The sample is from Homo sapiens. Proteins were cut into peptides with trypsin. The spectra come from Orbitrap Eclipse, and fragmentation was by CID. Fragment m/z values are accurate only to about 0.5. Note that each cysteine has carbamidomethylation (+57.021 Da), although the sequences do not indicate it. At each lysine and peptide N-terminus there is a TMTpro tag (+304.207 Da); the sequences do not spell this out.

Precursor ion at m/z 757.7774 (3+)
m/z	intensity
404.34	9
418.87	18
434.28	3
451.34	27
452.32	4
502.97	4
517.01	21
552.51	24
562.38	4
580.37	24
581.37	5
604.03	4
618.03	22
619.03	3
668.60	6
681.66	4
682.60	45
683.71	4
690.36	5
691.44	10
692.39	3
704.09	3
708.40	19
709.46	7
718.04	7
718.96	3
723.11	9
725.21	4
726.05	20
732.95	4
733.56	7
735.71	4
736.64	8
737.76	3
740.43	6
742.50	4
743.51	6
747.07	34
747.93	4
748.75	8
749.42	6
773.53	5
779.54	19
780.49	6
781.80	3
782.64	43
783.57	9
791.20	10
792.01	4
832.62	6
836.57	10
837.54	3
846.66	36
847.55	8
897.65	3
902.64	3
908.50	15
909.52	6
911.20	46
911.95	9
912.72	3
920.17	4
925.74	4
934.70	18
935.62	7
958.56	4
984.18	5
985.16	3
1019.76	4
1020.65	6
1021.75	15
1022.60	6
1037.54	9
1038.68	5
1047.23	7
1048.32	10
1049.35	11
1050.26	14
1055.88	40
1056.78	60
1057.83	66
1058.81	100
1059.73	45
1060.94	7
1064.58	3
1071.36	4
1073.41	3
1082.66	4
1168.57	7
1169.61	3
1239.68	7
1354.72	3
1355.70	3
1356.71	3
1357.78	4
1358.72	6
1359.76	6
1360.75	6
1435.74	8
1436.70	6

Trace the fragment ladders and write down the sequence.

Precursor m/z = 757.7774, charge = 3+, neutral mass = 2270.310 Da.

y series, C-terminal residue first, counted from water plus a proton (19.018):
y1 451.34: +432.32 = K(+304.21)
y2 580.37: +129.03 = E
y3 708.40: +128.03 = Q
y4 779.54: +71.14 = A
y5 908.50: +128.96 = E
y6 1037.54: +129.04 = E
y7 1168.57: +131.03 = M
y8 1239.68: +71.11 = A
y10 1435.74: +196.06 = a gap, perhaps P + V
MH+ - last y ion: 835.58 = a gap, perhaps K(+304.21) + V, after taking off the terminal +304.21

b ladder, starting at 1.007 for a proton, read from the N-terminus:
b1 404.34: +403.33 = V with the terminal +304.21
b2 836.57: +432.23 = K(+304.21)

Result: VK(196.06 Da)AMEEAQEK, incomplete where a mass is shown.

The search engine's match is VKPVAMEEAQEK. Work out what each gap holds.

196.06: PV, 196.121 by calculation
Its calculated mass is 2270.313 Da, and the precursor gives 2270.310.

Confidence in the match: high
Fragment ions: b(11)++ = 911.20, b(7)++ = 682.60, b(9)++ = 782.64, b(10)++ = 846.66, b(8)++ = 747.07, y(1) = 451.34, y(2) = 580.37, b(5)++ = 552.51, b(6)++ = 618.03, b(4)++ = 517.01, y(3) = 708.40, y(4) = 779.54, b(2)++ = 418.87, y(11)++ = 934.70, y(5) = 908.50, y(3)-NH3 = 691.44, b(2) = 836.57, b(1) = 404.34, y(6) = 1037.54, y(10) = 1435.74, y(3) iso1 = 709.46, y(8) = 1239.68, y(7) = 1168.57, y(10) iso1 = 1436.70, y(4) iso1 = 780.49, y(5) iso1 = 909.52, y(2) iso1 = 581.37, y(6) iso1 = 1038.68, y(1) iso1 = 452.32, y(2)-H2O = 562.38, b(2) iso1 = 837.54, y(7) iso1 = 1169.61, y(3)-NH3 iso1 = 692.39, y(1)-NH3 = 434.28